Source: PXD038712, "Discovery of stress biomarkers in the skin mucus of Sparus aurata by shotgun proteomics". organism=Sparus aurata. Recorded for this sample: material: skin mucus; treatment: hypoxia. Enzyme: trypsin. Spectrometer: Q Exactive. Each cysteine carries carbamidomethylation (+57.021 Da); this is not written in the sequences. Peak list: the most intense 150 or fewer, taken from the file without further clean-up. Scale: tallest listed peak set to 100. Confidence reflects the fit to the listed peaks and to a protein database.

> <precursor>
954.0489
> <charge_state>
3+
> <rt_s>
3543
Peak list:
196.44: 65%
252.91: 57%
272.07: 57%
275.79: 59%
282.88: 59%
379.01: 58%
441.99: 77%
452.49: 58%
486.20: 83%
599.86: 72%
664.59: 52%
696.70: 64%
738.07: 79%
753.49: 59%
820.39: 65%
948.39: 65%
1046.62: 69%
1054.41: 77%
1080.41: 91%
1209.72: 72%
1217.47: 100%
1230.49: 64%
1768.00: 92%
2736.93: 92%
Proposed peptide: QCITSYWDQSASSEHSSCPQCGER 60%; or something unlisted 40%
Measured neutral mass: 2859.125 Da
Peak assignments: 1217.47 (y(10)+), 1080.41 (y(9)+), 486.20 (b(4)-NH3+), 1054.41 (y(18)++), 948.39 (precursor-NH3+++), 272.07 (b(2)-NH3+)